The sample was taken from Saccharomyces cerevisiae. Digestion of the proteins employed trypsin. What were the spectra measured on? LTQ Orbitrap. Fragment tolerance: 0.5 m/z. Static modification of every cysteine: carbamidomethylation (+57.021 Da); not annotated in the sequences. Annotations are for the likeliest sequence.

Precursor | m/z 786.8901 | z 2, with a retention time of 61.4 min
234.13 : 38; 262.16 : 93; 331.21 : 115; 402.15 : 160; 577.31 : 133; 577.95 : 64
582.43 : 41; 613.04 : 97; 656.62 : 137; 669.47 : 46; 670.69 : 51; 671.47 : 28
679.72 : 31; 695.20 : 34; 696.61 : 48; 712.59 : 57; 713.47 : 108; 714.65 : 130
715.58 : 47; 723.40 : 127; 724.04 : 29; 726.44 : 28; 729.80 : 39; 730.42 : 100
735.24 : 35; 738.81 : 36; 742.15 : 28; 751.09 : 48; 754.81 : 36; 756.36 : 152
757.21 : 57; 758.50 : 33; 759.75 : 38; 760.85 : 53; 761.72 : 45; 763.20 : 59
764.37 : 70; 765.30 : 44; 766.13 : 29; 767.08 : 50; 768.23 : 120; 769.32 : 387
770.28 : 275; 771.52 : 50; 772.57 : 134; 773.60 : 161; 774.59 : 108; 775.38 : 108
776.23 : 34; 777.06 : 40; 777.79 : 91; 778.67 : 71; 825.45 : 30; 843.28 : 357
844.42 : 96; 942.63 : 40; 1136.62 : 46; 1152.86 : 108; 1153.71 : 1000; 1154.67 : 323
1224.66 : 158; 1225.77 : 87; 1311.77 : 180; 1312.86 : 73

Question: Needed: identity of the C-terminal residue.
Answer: R, that is, arginine.

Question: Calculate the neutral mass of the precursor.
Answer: Neutral mass = 2 × (m/z − 1.00728) = 1571.766 Da.

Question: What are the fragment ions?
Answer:
y5 582.43
y6 +S 669.47
y7 +S 756.36
y8 +S 843.28
y9 +V 942.63
y11 +PN 1153.71
y11^2 577.31
y12 +A 1224.66
y12^2 613.04
y13 +S 1311.77
y13^2 656.62
b2 +NF 262.16
b7 730.42
y8-H2O 825.45
y11-NH3 1136.62
b3-H2O 331.21
b4-H2O 402.15
b7-NH3 713.47
a2 234.13
prec-H2O^2 777.79
y7+i 757.21
y8+i 844.42
y11+i 1154.67
y12+i 1225.77
y13+i 1312.86

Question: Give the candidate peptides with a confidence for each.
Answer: NFSAPNVSSSSNSLR(+6) 99%